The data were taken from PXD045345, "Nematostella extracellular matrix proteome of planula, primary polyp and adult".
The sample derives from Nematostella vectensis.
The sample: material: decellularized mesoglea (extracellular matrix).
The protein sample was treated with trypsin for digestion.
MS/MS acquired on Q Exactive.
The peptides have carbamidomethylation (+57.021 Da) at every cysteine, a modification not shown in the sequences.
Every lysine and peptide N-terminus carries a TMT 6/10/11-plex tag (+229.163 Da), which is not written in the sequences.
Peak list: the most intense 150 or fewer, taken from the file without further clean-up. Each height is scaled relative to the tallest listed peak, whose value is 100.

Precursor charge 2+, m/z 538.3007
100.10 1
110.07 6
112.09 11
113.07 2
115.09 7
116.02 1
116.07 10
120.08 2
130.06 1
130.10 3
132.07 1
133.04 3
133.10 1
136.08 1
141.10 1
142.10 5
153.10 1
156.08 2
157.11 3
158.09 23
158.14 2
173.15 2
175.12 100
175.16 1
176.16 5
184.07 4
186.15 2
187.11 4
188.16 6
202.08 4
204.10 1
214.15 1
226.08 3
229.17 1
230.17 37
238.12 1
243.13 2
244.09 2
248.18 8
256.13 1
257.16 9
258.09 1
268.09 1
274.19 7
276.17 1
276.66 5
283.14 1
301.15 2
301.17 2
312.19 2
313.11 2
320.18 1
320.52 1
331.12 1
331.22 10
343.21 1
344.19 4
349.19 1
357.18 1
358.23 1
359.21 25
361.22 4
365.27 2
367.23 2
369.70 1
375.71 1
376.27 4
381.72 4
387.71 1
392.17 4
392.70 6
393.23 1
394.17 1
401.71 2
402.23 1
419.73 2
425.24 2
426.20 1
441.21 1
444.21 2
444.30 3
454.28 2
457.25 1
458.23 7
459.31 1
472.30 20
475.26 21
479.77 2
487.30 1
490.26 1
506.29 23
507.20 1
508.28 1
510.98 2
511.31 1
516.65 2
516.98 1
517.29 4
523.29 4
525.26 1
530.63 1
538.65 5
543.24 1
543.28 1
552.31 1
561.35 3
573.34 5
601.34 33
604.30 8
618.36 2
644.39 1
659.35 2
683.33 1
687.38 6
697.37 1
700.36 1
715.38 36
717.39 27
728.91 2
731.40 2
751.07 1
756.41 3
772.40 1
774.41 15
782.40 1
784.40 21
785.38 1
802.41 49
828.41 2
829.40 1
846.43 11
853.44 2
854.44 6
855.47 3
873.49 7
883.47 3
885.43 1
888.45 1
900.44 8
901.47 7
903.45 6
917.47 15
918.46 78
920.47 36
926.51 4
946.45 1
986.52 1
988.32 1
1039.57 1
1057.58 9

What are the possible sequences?
ELENSVR
Assignment confidence: 0.99

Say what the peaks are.
175.12 (y(1)+); 274.19 (y(2)+); 361.22 (y(3)+); 475.26 (y(4)+); 604.30 (y(5)+); 717.39 (y(6)+); 359.21 (b(1)+); 472.30 (b(2)+); 601.34 (b(3)+); 715.38 (b(4)+); 802.41 (b(5)+); 901.47 (b(6)+); 157.11 (y(1)-H2O+); 158.09 (y(1)-NH3+); 257.16 (y(2)-NH3+); 343.21 (y(3)-H2O+); 344.19 (y(3)-NH3+); 457.25 (y(4)-H2O+); 458.23 (y(4)-NH3+); 700.36 (y(6)-NH3+); 454.28 (b(2)-H2O+); 697.37 (b(4)-H2O+); 784.40 (b(5)-H2O+); 785.38 (b(5)-NH3+); 883.47 (b(6)-H2O+); 331.22 (a(1)+); 444.30 (a(2)+); 573.34 (a(3)+); 687.38 (a(4)+); 774.41 (a(5)+); 873.49 (a(6)+); 184.07 (int NS-H2O); 187.11 (int SV); 202.08 (int NS); 226.08 (int EN-H2O); 243.13 (int LE); 244.09 (int EN); 283.14 (int NSV-H2O); 301.15 (int NSV); 313.11 (int ENS-H2O); 331.12 (int ENS); 357.18 (int LEN); 444.21 (int LENS); 112.09 (imm R-NH3); 230.17 (whole tag)